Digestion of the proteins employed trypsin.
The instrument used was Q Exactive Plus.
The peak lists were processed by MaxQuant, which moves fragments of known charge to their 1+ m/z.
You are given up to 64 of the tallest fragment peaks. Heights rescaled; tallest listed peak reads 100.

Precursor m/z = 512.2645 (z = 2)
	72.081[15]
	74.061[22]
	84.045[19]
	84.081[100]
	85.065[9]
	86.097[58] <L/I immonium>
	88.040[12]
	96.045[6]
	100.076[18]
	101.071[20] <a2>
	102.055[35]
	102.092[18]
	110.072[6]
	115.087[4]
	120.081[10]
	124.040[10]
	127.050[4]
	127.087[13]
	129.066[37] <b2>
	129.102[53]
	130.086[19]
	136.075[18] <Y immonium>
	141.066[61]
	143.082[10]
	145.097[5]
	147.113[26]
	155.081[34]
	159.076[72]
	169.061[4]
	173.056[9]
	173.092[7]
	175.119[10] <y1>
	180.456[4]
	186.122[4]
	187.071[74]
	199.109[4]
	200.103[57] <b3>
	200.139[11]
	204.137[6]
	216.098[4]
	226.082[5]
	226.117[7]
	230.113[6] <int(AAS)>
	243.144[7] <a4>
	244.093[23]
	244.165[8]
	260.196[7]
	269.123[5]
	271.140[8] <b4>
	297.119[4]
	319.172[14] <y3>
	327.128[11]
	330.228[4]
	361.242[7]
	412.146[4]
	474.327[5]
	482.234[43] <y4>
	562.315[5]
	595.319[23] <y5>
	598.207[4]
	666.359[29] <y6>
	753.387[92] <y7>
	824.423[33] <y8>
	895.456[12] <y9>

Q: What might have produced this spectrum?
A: GAAASALYGSR 99%

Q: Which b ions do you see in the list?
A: b2, b3 and b4.

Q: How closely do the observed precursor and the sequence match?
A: The calculated m/z comes out at 512.2645, for an error of -0.1 ppm.

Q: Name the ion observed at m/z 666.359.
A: m/z 666.359 is identified as y6, representing the last 6 residues (ALYGSR), charge 1+.